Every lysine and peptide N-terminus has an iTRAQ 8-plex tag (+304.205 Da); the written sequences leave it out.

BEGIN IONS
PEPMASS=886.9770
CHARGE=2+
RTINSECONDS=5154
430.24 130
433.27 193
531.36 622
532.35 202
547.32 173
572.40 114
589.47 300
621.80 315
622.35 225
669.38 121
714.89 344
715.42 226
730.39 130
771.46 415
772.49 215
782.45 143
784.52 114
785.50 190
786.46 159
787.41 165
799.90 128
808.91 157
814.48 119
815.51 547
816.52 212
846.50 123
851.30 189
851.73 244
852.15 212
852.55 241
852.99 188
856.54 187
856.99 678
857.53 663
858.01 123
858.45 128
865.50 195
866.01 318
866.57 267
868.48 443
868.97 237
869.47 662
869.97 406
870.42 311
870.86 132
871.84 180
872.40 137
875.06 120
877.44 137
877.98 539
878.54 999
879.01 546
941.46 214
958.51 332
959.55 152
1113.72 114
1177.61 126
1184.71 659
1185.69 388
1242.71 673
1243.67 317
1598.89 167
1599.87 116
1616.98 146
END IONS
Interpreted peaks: y4 531.36, y8 958.51, y10 +PE 1184.71, b1 +Q 433.27, b2 +R 589.47, b4 +PE 815.51, b7 +QGL 1113.72, b8 +E 1242.71, b8++ 621.80, b9++ +W 714.89, b10++ +I 771.46, b11 +G 1598.89, b2-NH3 572.40, b3-NH3 669.38, prec-H2O++ 877.98, y4 M+1 532.35, b4 M+1 816.52, y8 M+1 959.55, y10 M+1 1185.69, b8 M+1 1243.67, b11 M+1 1599.87
Putative IDs:
1. QRPEQGLEWIGR 99%
Modifications: only the fixed ones | Chemical formula: C71[13C]7H125N24[15N]O22 | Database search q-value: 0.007 | Observed mass: 1771.939 Da | Order not fixed by the main ion series: P3-E4, Q5-L7

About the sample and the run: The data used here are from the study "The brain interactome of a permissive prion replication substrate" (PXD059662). The sample was taken from Mus musculus. Conditions of this sample: material: brain; treatment: in vivo formaldehyde crosslinking (transcardiac perfusion); extract: anti-PrP immunoprecipitation eluate (HuM-D18 Fab), tryptic peptides. Digestion protease: trypsin. Instrument: Orbitrap Fusion; fragmentation: CID. The fragment scans are low resolution (about ±0.5 m/z).